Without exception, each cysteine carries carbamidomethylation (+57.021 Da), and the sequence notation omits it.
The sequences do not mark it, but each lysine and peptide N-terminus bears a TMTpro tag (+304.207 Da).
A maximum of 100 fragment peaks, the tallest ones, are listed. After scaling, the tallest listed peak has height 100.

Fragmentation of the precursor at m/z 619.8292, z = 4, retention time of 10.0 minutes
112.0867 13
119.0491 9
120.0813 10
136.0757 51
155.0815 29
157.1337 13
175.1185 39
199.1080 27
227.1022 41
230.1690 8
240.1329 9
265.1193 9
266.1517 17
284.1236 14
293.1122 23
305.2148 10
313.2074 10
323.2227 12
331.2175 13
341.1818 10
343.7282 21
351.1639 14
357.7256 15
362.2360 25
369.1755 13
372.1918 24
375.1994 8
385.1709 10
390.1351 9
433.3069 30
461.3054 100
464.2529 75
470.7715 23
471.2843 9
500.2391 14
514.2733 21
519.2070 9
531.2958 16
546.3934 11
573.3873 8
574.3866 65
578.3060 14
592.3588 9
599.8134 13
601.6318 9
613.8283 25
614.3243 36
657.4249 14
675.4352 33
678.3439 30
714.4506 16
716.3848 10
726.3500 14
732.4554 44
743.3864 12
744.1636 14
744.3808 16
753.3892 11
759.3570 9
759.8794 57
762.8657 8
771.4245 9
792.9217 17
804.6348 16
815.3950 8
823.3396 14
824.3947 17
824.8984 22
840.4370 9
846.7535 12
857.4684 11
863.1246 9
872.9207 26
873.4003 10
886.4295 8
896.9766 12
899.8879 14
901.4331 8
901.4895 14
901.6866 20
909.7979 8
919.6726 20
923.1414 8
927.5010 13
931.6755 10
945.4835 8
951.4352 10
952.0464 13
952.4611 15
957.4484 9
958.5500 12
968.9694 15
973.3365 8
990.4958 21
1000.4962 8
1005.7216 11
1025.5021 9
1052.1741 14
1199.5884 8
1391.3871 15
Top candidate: GVLTGPEYEALDALPDAERR
Confidence: 99%
Mass error: -2.1 ppm
Bonds covered: 15 of 19
Protein: Nucleolar protein 3 (NOL3, O60936)
Location: 38-57
Protein's organism: Homo sapiens
Residues the ladder does not order: L11-D12, A13-L14, P15-D16, A17-E18
Annotation:
* 175.12 = y1
* 331.22 = y2
* 531.30 = y4
* 266.15 = y4^2
* 743.39 = y6
* 372.19 = y6^2
* 927.50 = y8
* 464.25 = y8^2
* 578.31 = y10^2
* 613.83 = y11^2
* 678.34 = y12^2
* 759.88 = y13^2
* 824.39 = y14^2
* 872.92 = y15^2
* 901.43 = y16^2
* 362.24 = b1
* 461.31 = b2
* 574.39 = b3
* 675.44 = b4
* 732.46 = b5
* 958.55 = b7
* 313.21 = y2-H2O
* 514.27 = y4-NH3
* 726.35 = y6-NH3
* 1025.50 = y9-NH3
* 815.40 = y14-H2O^2
* 657.42 = b4-H2O
* 714.45 = b5-H2O
* 433.31 = a2
* 546.39 = a3
* 155.08 = internal-GP
* 199.11 = internal-PE-CO
* 227.10 = internal-PE
* 265.12 = internal-EY-CO
* 284.12 = internal-GPE
* 293.11 = internal-EY
* 385.17 = internal-TGPE
* 519.21 = internal-PEYE
* 112.09 = R-NH3 immonium
* 136.08 = Y immonium
* 305.21 = intact tag
* 614.32 = y11^2 iso1
* 824.90 = y14^2 iso1

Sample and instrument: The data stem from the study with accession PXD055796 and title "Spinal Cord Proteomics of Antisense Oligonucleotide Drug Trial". Sample origin: Homo sapiens. The proteins had been digested by trypsin. Fragment spectra were generated by HCD and measured on Orbitrap Astral.